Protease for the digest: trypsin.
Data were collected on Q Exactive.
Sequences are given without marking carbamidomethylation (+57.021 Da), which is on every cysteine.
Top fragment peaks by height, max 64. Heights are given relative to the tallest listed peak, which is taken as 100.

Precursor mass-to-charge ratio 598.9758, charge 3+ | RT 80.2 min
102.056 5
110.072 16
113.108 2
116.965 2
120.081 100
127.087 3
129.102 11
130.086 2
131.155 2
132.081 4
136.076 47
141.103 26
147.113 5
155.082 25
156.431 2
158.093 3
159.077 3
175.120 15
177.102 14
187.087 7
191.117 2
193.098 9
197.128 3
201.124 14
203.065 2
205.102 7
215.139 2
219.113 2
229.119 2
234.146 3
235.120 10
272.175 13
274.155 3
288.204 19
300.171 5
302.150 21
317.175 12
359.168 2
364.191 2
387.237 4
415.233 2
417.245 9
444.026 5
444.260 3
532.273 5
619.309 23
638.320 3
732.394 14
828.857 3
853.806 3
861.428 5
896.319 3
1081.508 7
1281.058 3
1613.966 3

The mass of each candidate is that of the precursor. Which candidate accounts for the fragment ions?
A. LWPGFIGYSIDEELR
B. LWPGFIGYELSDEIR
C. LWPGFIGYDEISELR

B, i.e. LWPGFIGYELSDEIR. Matched b and y ion counts: 6 for A, 9 for B and 6 for C.

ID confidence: 99%
Interpreted peaks: 175.120 y1 +R, 288.204 y2 +I, 417.245 y3 +E, 532.273 y4 +D, 619.309 y5 +S, 732.394 y6 +L, 861.428 y7 +E, 1081.508 y9 +GY, 300.171 b2 +LW, 158.093 y1-NH3, 272.175 a2, 127.087 PG-CO internal, 155.082 PG internal, 201.124 LS internal, 203.065 SD internal, 302.150 PGF internal, 415.233 PGFI internal, 102.056 immonium E, 120.081 immonium F, 136.076 immonium Y